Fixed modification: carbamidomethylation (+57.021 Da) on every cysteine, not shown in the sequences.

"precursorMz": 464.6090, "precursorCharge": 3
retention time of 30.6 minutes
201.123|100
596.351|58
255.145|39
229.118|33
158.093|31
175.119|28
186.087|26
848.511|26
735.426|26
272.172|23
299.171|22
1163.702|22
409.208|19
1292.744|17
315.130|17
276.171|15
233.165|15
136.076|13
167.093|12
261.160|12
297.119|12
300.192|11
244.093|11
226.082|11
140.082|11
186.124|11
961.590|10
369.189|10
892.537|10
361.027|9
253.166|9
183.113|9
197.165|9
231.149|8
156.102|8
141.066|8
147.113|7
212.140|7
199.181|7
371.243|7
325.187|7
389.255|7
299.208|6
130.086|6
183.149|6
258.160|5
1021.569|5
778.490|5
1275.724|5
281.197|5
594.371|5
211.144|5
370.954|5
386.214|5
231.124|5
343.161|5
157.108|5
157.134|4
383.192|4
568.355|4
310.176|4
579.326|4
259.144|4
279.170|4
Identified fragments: {"y1-H2O+": 157.11, "y1-NH3+": 158.09, "y1+": 175.12, "internal PI-CO": 183.15, "internal NA": 186.09, "a2+": 201.12, "internal PI": 211.14, "internal EN-H2O": 226.08, "b2+": 229.12, "internal EN": 244.09, "y2-NH3+": 255.15, "y2+": 272.17, "internal ENA-H2O": 297.12, "internal NAL": 299.17, "internal ENA": 315.13, "internal PIN": 325.19, "b3+": 343.16, "y3-NH3+": 369.19, "y3+": 386.21, "y5-NH3+": 579.33, "y5+": 596.35, "y6-NH3+": 735.43, "y7-NH3+": 848.51, "y8-NH3+": 961.59, "y10+": 1163.70, "y11-NH3+": 1275.72, "y11+": 1292.74}
Plausible peptides:
* VENALIRPINPR - 99%
Explained intensity: 66%; Bond coverage: 7 of 11; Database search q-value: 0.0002; Taxon: Equus caballus; Measured neutral mass: 1390.805 Da; Order taken from the database: A4-R7, P8-I9

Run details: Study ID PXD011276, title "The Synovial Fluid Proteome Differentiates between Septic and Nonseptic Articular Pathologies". The sample was taken from Equus caballus. Sample details: material: synovial fluid; health: osteochondrosis; extract: ProteoMiner low-abundance protein enrichment, on-bead tryptic digest. Peptides were generated by digestion with trypsin. What were the spectra measured on? Q Exactive.